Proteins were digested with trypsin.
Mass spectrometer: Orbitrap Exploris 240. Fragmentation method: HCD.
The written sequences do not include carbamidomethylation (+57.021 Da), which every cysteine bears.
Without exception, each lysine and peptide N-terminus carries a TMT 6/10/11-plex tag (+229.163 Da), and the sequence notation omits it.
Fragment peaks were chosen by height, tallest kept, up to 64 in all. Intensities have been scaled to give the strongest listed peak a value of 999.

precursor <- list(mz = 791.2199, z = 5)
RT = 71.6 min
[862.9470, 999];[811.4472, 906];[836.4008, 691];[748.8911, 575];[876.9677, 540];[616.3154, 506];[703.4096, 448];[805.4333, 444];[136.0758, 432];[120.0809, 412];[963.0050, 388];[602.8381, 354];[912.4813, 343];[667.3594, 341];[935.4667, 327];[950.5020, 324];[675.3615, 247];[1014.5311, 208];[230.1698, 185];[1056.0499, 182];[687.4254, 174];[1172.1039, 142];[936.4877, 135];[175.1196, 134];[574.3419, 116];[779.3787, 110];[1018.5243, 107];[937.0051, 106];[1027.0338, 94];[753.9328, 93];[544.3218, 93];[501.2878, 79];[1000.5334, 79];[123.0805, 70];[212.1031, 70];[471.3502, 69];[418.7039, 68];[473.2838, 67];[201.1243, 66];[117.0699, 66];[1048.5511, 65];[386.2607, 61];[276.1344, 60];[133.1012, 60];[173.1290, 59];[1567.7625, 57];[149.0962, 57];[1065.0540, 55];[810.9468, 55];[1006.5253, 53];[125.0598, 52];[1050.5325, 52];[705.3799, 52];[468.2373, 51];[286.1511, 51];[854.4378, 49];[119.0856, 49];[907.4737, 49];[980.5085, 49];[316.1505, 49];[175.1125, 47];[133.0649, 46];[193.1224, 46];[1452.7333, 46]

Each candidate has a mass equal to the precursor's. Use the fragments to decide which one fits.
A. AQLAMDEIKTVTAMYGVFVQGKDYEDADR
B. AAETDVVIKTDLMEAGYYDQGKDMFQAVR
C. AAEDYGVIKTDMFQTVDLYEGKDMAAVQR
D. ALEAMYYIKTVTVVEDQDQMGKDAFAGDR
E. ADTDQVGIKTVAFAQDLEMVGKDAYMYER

Best fit: C
A count of matched b and y ions gives 2 for A, 3 for B, 27 for C, 1 for D and 1 for E.

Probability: 99%
Identified fragments: {"imm. F": 120.08, "imm. Y": 136.08, "int(TV-CO)": 173.13, "y1": 175.12, "int(TV)": 201.12, "tag ion": 230.17, "int(FQ)": 276.13, "y2-NH3": 286.15, "int(TVD)": 316.15, "int(IK)": 471.35, "y4": 473.28, "b3": 501.29, "y5": 544.32, "int(KTD)": 574.34, "y9++": 602.84, "b4": 616.32, "y10++": 667.36, "y6": 675.36, "int(IKTD)": 687.43, "b9++": 703.41, "int(KTDM)": 705.38, "y11++": 748.89, "b10++": 753.93, "b5": 779.38, "y12++": 805.43, "b11++": 811.45, "b6": 836.40, "y13-NH3++": 854.44, "y13++": 862.95, "b12++": 876.97, "a7": 907.47, "y14++": 912.48, "b7": 935.47, "b13++": 950.50, "y15++": 963.01, "y22+++": 1006.53, "b14++": 1014.53, "y16-NH3++": 1018.52, "y16++": 1027.03, "b8": 1048.55, "b15-H2O++": 1056.05, "b15++": 1065.05, "b17++": 1172.10}